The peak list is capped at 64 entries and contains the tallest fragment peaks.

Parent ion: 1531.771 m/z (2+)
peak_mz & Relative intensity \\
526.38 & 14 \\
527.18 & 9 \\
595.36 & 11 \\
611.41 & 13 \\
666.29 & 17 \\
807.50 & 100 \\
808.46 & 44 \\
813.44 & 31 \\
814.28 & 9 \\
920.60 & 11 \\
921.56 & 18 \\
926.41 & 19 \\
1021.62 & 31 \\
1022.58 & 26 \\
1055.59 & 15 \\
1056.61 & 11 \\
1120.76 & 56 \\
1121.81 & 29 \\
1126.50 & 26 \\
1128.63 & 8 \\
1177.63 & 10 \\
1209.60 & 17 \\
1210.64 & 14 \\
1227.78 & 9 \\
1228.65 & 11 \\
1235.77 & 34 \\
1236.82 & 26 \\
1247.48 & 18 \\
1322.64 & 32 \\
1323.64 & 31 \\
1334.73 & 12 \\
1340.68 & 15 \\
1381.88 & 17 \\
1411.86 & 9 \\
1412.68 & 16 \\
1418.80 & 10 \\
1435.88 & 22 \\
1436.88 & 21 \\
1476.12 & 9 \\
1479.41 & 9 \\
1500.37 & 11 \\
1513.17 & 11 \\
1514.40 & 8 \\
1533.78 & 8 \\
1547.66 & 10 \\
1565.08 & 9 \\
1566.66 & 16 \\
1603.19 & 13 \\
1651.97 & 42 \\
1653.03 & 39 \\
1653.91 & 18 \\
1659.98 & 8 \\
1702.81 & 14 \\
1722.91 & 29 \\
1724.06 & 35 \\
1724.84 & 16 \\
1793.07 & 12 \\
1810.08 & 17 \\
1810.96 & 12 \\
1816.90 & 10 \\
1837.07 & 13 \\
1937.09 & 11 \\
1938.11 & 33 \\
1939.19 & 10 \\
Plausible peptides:
  (-17.03)-QTELASAELEATLASETVDVTLPVTTHPR 90%
Modifications: cyclisation to pyroglutamate on the N-terminus
Molecular formula: C132H216N34O49
Calculated mass: 3061.5455 Da
Matched intensity: 67%
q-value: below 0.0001
Source protein: Phenylalanine--tRNA ligase alpha subunit (pheS, U1F7P1)
Protein positions: 92-120
Protein's organism: Cutibacterium granulosum
Neutral mass: 3061.527 Da
Fragment matches: y5 (611.41), y7 (807.50), y8 (920.60), y9 (1021.62), y10 (1120.76), y11 (1235.77), y12 (1334.73), y13 (1435.88), y15 (1651.97), y16 (1722.91), y18 (1937.09), b5 (526.38), b8 (813.44), b9 (926.41), b10 (1055.59), b11 (1126.50), b12 (1227.78), b13 (1340.68), b14 (1411.86), y13-NH3 (1418.80), b6-H2O (595.36), b7-H2O (666.29), b12-H2O (1209.60), b13-H2O (1322.64), y7 iso1 (808.46), b8 iso1 (814.28), b10 iso1 (1056.61), y10 iso1 (1121.81), y11 iso1 (1236.82), b13-H2O iso1 (1323.64), y13 iso1 (1436.88), y15 iso1 (1653.03), y16 iso1 (1724.06)

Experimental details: The sample was prepared from Cutibacterium granulosum DSM 20700. The digesting enzyme was trypsin. MS2 spectra: CID, acquired on Orbitrap Fusion Lumos. Low-resolution MS/MS; allow 0.5 m/z on fragment masses.